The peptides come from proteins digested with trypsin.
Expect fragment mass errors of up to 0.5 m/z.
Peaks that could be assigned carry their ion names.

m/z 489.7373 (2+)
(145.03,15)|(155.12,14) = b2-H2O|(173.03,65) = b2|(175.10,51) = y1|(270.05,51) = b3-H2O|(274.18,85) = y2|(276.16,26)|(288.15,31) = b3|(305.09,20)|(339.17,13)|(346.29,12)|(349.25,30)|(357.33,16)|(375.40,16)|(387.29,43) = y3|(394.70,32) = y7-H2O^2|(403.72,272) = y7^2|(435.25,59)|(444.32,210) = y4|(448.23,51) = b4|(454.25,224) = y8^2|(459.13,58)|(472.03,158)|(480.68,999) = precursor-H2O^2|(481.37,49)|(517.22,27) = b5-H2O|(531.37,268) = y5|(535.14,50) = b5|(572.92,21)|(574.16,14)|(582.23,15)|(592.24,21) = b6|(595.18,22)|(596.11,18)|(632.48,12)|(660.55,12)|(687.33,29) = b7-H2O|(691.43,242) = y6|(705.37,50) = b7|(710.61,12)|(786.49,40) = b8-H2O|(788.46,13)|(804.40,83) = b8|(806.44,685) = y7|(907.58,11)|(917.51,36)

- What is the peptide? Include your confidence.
  ATDC(+57.02)SGLVR (99%)

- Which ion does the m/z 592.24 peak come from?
  The m/z 592.24 peak is b6, meaning the first 6 residues (ATDCSG), charge 1+.

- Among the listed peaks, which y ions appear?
  y1, y2, y3, y4, y5, y6, y7 and y8.